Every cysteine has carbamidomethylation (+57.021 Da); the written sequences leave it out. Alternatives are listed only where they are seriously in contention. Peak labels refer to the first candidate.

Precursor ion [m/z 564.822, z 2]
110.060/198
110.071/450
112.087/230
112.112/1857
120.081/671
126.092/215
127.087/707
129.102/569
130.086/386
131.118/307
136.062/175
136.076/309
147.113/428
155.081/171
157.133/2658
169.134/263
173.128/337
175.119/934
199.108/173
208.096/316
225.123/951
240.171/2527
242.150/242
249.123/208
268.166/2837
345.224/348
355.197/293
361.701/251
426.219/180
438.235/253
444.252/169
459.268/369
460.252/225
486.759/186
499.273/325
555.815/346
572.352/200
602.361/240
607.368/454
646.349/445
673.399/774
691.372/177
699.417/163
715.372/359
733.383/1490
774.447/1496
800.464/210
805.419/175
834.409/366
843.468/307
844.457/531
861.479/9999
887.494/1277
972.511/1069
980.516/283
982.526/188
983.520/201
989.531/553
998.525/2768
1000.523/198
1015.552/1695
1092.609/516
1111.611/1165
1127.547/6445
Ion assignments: 147.113 = y1 +K; 602.361 = y5; 673.399 = y6 +A; 774.447 = y7 +T; 861.479 = y8 +S; 989.531 = y9 +Q; 268.166 = b2 +(+26)-IQ; 355.197 = b3 +S; 982.526 = b9; 129.102 = y1-H2O; 130.086 = y1-NH3; 843.468 = y8-H2O; 844.457 = y8-NH3; 972.511 = y9-NH3; 486.759 = y9-NH3^2+; 438.235 = b4-H2O; 112.112 = a1; 240.171 = a2; 555.815 = prec-H2O^2+; 112.087 = R-NH3 immonium
Putative peptide: (+26)-IQSTALRGEK, 80%
Precursor neutral mass: 1127.629 Da

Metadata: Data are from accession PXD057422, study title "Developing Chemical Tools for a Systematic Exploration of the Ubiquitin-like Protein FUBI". Source species: Homo sapiens. Conditions of this sample: strain: HEK293T; material: cell lysate pulldown; extract: neutravidin affinity pulldown. Protease used: trypsin. Spectrometer: Orbitrap Exploris 480. Where isotope peaks gave a fragment's charge, it was converted to its singly charged m/z.